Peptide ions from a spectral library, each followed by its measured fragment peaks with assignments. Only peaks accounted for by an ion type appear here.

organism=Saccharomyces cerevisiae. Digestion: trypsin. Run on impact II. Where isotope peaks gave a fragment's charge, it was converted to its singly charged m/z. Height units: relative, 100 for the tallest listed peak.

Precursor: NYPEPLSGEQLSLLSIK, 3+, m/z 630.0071
227.1043 <19> int(PE)
250.1196 <99> a2
274.1047 <10> int(SGE)
278.1122 <39> b2
298.1767 <7> int(PLS)
324.1575 <13> int(PEP)
437.2400 <22> int(PEPL)
442.2849 <8> y8-18^2
460.3145 <21> y4
484.2411 <12> int(PLSGE)
504.2074 <11> b4
524.2694 <10> int(PEPLS)
573.3964 <25> y5
581.2952 <9> int(PEPLSG)
612.3028 <12> int(PLSGEQ)
660.4303 <100> y6
714.3485 <13> b6
773.5128 <52> y7
783.3693 <7> b7-18
840.3824 <7> b8-18
884.5598 <11> y8-17
901.5704 <29> y8
987.4430 <13> b9
1174.6794 <11> y11
1384.8060 <77> y13
1593.8774 <9> y15-17
1610.9023 <43> y15
Assignment confidence: near certain, 99%